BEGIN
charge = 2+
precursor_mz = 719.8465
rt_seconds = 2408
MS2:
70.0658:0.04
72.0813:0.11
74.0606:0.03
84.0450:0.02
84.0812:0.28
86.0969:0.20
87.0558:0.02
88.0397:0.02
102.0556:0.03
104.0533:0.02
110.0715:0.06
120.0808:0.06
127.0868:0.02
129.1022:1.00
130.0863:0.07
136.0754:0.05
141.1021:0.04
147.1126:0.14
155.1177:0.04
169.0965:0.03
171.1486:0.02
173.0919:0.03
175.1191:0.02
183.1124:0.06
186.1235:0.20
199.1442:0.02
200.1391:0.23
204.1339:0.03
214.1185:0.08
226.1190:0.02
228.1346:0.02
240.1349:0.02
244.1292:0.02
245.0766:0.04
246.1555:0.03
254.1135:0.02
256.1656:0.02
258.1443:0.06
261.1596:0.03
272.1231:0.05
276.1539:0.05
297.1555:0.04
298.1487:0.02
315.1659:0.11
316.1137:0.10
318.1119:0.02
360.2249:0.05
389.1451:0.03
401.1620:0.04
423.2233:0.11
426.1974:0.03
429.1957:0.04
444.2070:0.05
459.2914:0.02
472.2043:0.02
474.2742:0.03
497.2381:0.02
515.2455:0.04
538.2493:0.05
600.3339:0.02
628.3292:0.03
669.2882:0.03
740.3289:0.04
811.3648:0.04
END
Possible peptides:
1. AKDEAIAAMDFEK | very high, 99%
PTMs: none
Molecular formula: C62H99N15O22S
Theoretical neutral mass: 1437.6810 Da
Precursor error: -1.8 ppm
Matched intensity: 71%
Protein match: ATP-binding subunit ClpA (ClpA) (FTRO_0050940, A0A3F3H046)
Observed mass: 1437.678 Da
Stretches of unproven order: A1-K2
Annotation:
- immonium E-18, 84.05
- immonium K-17, 84.08
- immonium L/I, 86.10
- immonium D, 88.04
- immonium E, 102.06
- immonium M, 104.05
- immonium F, 120.08
- y(1)-18, 129.10
- y(1)-17, 130.09
- y(1), 147.11
- b(2)-17, 183.11
- b(2), 200.14
- int AIA, 256.17
- y(2)-18, 258.14
- y(2), 276.15
- b(3)-18, 297.16
- b(3), 315.17
- int DEA, 316.11
- int AMD, 318.11
- int AAMD, 389.15
- y(3), 423.22
- b(4)-18, 426.20
- int DEAI, 429.20
- b(4), 444.21
- b(5)-18, 497.24
- b(5), 515.25
- y(4), 538.25
- a(6), 600.33
- b(6), 628.33
- y(5), 669.29
- y(6), 740.33
- y(7), 811.36

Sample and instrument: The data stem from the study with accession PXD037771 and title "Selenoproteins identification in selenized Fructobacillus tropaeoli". Source organism: Fructobacillus tropaeoli. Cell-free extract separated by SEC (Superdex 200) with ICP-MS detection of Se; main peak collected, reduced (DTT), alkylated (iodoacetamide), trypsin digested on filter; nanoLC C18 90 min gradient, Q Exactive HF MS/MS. Cleavage enzyme: trypsin. Spectra were acquired by HCD fragmentation; the instrument was Q Exactive HF.